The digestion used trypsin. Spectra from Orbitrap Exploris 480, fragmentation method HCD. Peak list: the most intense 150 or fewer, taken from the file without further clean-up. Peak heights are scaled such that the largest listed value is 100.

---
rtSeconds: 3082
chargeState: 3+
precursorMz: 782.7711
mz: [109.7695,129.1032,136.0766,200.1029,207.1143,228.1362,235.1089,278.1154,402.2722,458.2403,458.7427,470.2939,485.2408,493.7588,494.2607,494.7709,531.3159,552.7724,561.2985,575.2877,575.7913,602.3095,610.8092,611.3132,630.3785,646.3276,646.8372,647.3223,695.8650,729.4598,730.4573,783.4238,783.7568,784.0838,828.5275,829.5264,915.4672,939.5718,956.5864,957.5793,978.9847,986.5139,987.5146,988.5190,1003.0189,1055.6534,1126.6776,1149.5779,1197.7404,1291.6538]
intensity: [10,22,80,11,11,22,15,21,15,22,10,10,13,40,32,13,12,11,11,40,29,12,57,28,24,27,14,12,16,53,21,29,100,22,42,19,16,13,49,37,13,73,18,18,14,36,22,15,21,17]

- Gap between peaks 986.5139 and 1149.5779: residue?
  It works out to 163.0640, which fits tyrosine (Y) (residue mass 163.0633).

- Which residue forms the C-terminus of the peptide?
  Lysine, K.

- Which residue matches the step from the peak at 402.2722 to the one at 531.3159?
  The observed gap, 129.0437, agrees with the residue mass of glutamate (E), 129.0426.

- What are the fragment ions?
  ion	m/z
y4	402.27
y5 +E	531.32
y6 +V	630.38
y7 +V	729.46
y8 +V	828.53
y9 +Q	956.59
y10 +V	1055.65
y11 +A	1126.68
y12 +A	1197.74
b9	915.47
b9++	458.24
b10 +A	986.51
b10++	493.76
b11 +Y	1149.58
b11++	575.29
b12++ +A	610.81
b13 +A	1291.65
b13++	646.33
b14++ +V	695.87
y1-H2O	129.10
y9-NH3	939.57
y19-NH3++	988.52
b10-NH3++	485.24
AQ internal	200.10
FS-CO internal	207.11
VQ internal	228.14
FS internal	235.11
imm Y	136.08
b9++ 13C	458.74
b10++ 13C	494.26
b11++ 13C	575.79
b12++ 13C	611.31
y7 13C	730.46
y8 13C	829.53
b10 13C	987.51

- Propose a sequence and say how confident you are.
  KGPAQFSAQAYAAVQVVVEALAK (99%)

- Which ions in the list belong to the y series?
  y4, y5, y6, y7, y8, y9, y10, y11 and y12.

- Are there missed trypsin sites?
  No cut occurred after K1, so the count is 1.

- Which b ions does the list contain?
  b9, b10, b11, b12, b13 and b14.

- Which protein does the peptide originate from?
  Branched-chain amino acid ABC transporter substrate-binding protein (C3Y92_17535, A0A4P6HNW2, Solidesulfovibrio carbinolicus), residues 300 to 322.